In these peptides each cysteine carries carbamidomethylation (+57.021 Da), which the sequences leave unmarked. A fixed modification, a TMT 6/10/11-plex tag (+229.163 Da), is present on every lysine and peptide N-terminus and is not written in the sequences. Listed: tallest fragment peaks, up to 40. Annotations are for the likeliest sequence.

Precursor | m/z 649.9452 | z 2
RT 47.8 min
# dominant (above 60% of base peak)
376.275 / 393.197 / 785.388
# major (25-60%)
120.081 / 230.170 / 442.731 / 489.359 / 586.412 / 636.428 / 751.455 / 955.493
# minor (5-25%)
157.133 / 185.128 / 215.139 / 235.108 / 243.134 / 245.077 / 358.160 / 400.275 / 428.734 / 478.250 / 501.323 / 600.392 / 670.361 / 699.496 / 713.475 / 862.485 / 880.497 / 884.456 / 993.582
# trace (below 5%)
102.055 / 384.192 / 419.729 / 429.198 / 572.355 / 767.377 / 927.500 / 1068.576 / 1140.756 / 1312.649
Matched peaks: 230.170: whole tag; 376.275: y1+; 400.275: b2+; 489.359: y2+; 501.323: b3+; 586.412: y3+; 600.392: b4+; 699.496: y4+; 713.475: b5+
ID: GLTVIPLK
Estimated confidence: confident
Modifications: only the fixed ones; Molecular formula: C56[13C]8H113N11[15N]2O14; Mass error: +1.5 ppm; Bond coverage: 6 of 7; Source protein: SsrA-binding protein (smpB, A0A6P1ZKS2); Taxon: Oceanidesulfovibrio marinus; Neutral mass: 1297.876 Da; Order not shown by the fragments: G1-L2

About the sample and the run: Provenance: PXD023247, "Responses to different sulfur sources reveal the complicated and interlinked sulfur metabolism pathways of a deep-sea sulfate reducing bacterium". Sampled organism(s): Oceanidesulfovibrio marinus. Recorded for this sample: run type: fraction series; strain: CS1; material: cells. Digestion protease: trypsin. For these measurements the instrument was Q Exactive Plus and fragmentation was done by HCD.